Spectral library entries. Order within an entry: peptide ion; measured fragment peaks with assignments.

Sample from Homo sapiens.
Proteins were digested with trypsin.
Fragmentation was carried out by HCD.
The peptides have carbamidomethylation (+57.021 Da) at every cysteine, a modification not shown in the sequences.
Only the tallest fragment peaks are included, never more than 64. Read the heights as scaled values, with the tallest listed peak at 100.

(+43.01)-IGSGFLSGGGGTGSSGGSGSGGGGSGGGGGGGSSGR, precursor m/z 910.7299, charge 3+
110.072	6	?
120.081	21	imm(F)
129.103	100	a1+
134.994	7	?
136.076	6	?
145.061	7	GS internal
157.098	34	b1+
175.119	26	y1+
176.021	7	?
178.054	28	?
185.129	7	?
205.230	36	?
205.236	28	?
210.026	20	?
214.119	16	b2+
232.141	9	y2+
257.125	5	?
301.151	15	b3+
319.173	7	y3+
321.156	6	?
340.162	45	b4-H2O+
341.146	9	?
349.151	8	GSGF internal
358.172	42	b4+
405.214	7	SGFL internal
406.205	16	y4+
434.240	16	?
456.184	5	?
462.235	19	?
463.227	8	y5+
477.247	19	a5+
505.241	67	b5+
520.248	29	y6+
549.268	21	?
575.319	7	?
577.270	25	y7+
618.326	26	b6+
632.768	6	y18++
634.292	38	y8+
691.313	35	y9+
705.357	6	b7+
748.335	52	y10+
805.357	93	y11+
860.390	8	?
892.389	45	y12+
949.410	40	y13+
952.004	7	?
956.395	5	y27++
984.904	6	y28++
1004.912	8	?
1006.432	33	y14+
1047.927	8	y30-H2O++
1048.426	16	y30-NH3++
1056.928	6	y30++
1057.433	20	?
1063.453	34	y15+
1120.476	42	y16+
1207.508	15	y17+
1264.529	19	y18+
1351.556	6	y19+
1408.584	8	y20+
1465.599	6	y21+
1552.636	5	y22+
2364.680	5	?
Probability: 99%

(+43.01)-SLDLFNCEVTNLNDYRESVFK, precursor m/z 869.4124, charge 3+
120.081	24	imm(F)
129.102	20	y1-H2O+
130.086	12	y1-NH3+
131.045	18	b1+
147.113	24	y1+
173.128	27	VT-CO internal
186.123	11	?
201.123	44	VT internal
213.087	24	?
214.118	31	?
226.118	62	b2-H2O+
229.118	28	LD internal
233.165	16	?
243.133	8	?
244.129	15	b2+
260.197	8	?
262.118	13	FN internal
275.081	36	NC internal
285.155	21	?
290.081	19	CE internal
294.181	31	y2+
316.150	91	ESV internal
326.171	16	?
342.203	12	LDL internal
359.155	100	b3+
389.149	13	CEV internal
404.122	22	NCE internal
422.149	13	FNC internal
472.239	19	b4+
486.256	9	?
503.191	13	NCEV internal
510.339	6	?
551.192	10	FNCE internal
604.240	11	?
613.526	6	?
700.293	8	?
743.368	14	y12++
793.398	9	?
805.566	7	?
928.487	51	y7+
937.434	18	y15++
940.486	9	?
982.493	6	?
994.462	27	y16++
1043.507	12	y8+
1067.995	22	y17++
1068.493	32	y17++ iso1
1127.604	21	?
1128.608	21	?
1143.978	8	?
1148.363	6	?
1157.555	31	y9+
1270.651	20	y10+
1357.641	12	?
1384.679	27	y11+
1425.527	6	?
1452.773	9	?
1453.756	11	?
1485.734	62	y12+
1534.672	9	?
1567.751	10	?
1584.793	22	y13+
1617.817	9	?
1713.822	8	y14+
Probability: 99%